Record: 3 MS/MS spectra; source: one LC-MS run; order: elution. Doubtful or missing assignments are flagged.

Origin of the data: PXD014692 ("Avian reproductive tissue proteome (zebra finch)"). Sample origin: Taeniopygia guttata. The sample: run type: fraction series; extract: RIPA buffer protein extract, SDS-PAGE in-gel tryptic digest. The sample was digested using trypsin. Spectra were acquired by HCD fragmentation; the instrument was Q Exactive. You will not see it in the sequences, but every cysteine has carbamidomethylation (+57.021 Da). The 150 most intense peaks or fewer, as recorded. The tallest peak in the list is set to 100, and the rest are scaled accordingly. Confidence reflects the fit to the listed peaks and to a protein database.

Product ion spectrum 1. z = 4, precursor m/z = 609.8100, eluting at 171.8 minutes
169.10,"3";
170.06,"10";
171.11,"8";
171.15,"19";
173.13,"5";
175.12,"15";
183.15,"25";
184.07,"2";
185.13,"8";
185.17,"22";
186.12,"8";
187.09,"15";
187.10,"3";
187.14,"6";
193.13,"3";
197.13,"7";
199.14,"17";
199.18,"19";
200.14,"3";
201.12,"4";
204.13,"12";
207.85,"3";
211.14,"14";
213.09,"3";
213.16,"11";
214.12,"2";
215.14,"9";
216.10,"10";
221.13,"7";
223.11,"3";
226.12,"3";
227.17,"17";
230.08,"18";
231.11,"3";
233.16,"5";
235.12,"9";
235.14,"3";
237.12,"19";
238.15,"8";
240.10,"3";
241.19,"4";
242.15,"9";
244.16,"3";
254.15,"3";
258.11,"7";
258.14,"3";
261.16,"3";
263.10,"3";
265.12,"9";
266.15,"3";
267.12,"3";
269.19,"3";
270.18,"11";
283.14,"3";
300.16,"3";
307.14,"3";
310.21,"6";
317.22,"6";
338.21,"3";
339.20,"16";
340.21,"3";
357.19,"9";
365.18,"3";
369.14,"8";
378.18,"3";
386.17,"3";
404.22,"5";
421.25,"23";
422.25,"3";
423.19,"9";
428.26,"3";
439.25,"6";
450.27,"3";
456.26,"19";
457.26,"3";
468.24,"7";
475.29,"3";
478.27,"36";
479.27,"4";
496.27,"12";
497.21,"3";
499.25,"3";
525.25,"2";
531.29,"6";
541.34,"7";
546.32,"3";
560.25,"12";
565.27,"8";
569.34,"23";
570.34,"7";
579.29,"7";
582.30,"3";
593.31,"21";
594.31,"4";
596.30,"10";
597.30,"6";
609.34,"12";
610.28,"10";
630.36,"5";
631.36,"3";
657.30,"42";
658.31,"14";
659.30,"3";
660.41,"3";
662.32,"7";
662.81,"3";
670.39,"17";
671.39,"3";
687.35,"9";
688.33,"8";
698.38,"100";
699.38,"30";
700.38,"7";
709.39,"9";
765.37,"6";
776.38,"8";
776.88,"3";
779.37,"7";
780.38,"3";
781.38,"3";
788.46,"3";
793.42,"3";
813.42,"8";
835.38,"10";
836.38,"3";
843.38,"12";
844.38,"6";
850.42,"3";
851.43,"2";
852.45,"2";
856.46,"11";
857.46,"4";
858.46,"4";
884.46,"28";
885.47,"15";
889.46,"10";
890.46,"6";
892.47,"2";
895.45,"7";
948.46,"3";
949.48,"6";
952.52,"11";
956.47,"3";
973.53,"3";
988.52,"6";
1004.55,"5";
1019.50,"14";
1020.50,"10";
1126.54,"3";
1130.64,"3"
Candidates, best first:
1. RAEVLEWPLQEQLWPHM[Oxidation]EK isolated at M+1, probability 0.98
Modified residues: oxidation on M17
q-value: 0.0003
Protein match: inositol-3-phosphate synthase (ISYNA1, A0A674GQI4)
Neutral mass: 2435.211 Da (M+1 peak)
Fragment annotation: 423.19 is y3, 560.25 is y4, 657.30 is y5, 843.38 is y6, 956.47 is y7, 776.38 is y12++, 357.19 is b3, 456.26 is b4, 569.34 is b5, 698.38 is b6, 884.46 is b7, 258.14 is y2-H2O, 593.31 is y5-CH4SO, 892.47 is y7-CH4SO, 662.81 is y10-NH3++, 428.26 is a4, 541.34 is a5, 856.46 is a7, 339.20 is internal PLQ, 386.17 is internal QEQ, 468.24 is internal PLQE, 499.25 is internal LQEQ, 596.30 is internal PLQEQ, 709.39 is internal PLQEQL, 340.21 is internal PLQ iso1, 457.26 is b4 iso1, 570.34 is b5 iso1, 594.31 is y5-CH4SO iso1, 597.30 is internal PLQEQ iso1, 658.31 is y5 iso1, 659.30 is y5 iso2, 699.38 is b6 iso1, 700.38 is b6 iso2, 776.88 is y12++ iso1, 844.38 is y6 iso1, 885.47 is b7 iso1

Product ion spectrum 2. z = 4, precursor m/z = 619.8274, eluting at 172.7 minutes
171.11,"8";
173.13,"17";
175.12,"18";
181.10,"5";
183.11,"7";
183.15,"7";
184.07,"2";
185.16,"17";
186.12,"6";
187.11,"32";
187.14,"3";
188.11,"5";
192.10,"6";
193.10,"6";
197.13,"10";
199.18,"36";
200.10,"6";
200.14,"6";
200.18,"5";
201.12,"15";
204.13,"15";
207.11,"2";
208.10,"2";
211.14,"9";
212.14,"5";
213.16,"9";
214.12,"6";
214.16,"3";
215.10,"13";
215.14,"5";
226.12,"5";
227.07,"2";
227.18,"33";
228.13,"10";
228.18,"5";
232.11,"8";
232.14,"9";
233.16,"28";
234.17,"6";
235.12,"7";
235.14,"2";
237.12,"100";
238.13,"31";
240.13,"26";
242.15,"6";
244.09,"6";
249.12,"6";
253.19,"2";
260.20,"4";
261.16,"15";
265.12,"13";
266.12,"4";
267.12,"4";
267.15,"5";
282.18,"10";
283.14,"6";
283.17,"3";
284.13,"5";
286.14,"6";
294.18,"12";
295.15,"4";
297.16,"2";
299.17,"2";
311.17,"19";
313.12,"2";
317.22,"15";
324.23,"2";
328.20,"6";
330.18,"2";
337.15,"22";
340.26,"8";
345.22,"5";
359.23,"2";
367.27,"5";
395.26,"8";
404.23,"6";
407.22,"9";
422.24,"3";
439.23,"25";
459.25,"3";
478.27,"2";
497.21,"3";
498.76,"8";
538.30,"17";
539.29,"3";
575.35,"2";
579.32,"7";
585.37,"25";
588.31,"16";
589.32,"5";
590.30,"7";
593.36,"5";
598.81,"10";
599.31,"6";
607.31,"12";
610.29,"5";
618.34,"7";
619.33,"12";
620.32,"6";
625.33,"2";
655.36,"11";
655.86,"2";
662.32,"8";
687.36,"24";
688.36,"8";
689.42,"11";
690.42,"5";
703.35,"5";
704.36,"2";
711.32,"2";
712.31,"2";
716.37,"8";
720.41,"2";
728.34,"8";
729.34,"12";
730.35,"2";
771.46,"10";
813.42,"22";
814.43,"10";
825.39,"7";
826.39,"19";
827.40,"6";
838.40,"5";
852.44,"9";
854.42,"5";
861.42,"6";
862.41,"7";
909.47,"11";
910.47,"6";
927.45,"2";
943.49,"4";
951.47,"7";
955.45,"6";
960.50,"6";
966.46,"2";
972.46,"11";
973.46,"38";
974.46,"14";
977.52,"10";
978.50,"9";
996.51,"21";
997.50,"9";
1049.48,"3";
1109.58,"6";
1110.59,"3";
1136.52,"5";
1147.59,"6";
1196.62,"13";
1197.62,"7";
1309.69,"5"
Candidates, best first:
1. [Delta:H(2)C(2)]-GGVAQVSIQDSVISLSGPHCIIGR, probability 0.90
Modified residues: an acetaldehyde adduct on the N-terminus
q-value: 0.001
Neutral mass: 2475.280 Da
Fragment annotation: 175.12 is y1, 232.14 is y2, 345.22 is y3, 852.44 is y7, 909.47 is y8, 996.51 is y9, 498.76 is y9++, 1109.58 is y10, 1196.62 is y11, 598.81 is y11++, 1309.69 is y12, 655.36 is y12++, 240.13 is b3, 311.17 is b4, 439.23 is b5, 538.30 is b6, 625.33 is b7, 328.20 is y3-NH3, 978.50 is y9-H2O, 590.30 is y11-NH3++, 607.31 is b7-H2O, 720.41 is b8-H2O, 212.14 is a3, 283.17 is a4, 228.13 is internal GVA, 299.17 is internal VAQ, 599.31 is y11++ iso1, 655.86 is y12++ iso1, 910.47 is y8 iso1, 997.50 is y9 iso1, 1110.59 is y10 iso1, 1197.62 is y11 iso1

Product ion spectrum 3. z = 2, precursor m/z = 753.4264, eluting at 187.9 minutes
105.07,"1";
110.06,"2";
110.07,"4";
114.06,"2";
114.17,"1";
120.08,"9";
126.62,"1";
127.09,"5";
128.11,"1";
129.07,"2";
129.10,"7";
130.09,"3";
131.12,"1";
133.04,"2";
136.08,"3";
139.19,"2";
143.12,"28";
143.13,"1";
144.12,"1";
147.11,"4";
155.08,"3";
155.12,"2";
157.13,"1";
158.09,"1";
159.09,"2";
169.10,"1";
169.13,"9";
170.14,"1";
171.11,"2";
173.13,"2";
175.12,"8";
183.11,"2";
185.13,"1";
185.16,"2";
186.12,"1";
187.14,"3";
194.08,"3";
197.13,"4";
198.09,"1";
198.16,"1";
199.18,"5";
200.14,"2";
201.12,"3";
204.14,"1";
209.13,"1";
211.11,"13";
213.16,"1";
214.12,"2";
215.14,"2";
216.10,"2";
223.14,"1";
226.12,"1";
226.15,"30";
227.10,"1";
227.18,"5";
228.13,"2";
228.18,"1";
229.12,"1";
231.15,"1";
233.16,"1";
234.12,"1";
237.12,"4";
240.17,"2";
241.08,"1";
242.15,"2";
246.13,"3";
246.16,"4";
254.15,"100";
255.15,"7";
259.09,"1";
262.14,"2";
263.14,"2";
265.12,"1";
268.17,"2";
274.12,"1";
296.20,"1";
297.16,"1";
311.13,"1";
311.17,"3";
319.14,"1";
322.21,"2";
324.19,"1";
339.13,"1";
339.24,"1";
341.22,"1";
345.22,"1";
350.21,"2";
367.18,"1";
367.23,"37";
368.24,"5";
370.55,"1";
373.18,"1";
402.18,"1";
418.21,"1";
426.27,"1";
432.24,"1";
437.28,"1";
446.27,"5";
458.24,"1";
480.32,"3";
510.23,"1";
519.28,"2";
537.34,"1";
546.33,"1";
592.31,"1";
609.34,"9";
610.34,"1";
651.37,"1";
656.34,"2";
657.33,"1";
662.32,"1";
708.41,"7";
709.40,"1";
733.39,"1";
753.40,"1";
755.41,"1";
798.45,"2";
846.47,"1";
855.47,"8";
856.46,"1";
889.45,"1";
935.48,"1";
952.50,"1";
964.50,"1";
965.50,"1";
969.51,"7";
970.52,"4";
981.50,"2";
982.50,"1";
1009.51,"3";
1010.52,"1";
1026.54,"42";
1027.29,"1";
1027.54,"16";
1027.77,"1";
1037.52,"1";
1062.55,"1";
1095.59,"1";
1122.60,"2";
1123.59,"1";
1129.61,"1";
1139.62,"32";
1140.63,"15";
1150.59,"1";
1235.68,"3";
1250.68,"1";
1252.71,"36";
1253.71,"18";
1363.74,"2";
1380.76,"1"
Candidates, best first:
1. [Delta:H(2)C(2)]-VQLLGNFVYTVAR, probability 0.80
Neutral mass: 1504.838 Da
Fragment annotation: 175.12 is y1, 246.16 is y2, 345.22 is y3, 446.27 is y4, 609.34 is y5, 708.41 is y6, 855.47 is y7, 969.51 is y8, 1026.54 is y9, 1139.62 is y10, 1252.71 is y11, 1380.76 is y12, 254.15 is b2, 367.23 is b3, 480.32 is b4, 537.34 is b5, 798.45 is b7, 158.09 is y1-NH3, 592.31 is y5-NH3, 1009.51 is y9-NH3, 1122.60 is y10-NH3, 1235.68 is y11-NH3, 1363.74 is y12-NH3, 237.12 is b2-NH3, 350.21 is b3-NH3, 226.15 is a2, 339.24 is a3, 143.12 is internal LG-CO, 171.11 is internal LG, 173.13 is internal TV-CO, 183.11 is internal TV-H2O, 199.18 is internal LL-CO, 201.12 is internal TV, 227.18 is internal LL, 242.15 is internal QL, 263.14 is internal VY, 265.12 is internal YT, 319.14 is internal GNF, 418.21 is internal GNFV, 120.08 is immonium F, 136.08 is immonium Y, 144.12 is internal LG-CO iso1, 228.18 is internal LL iso1, 255.15 is b2 iso1, 368.24 is b3 iso1, 610.34 is y5 iso1, 709.40 is y6 iso1, 970.52 is y8 iso1, 1027.54 is y9 iso1, 1123.59 is y10-NH3 iso1, 1140.63 is y10 iso1, 1253.71 is y11 iso1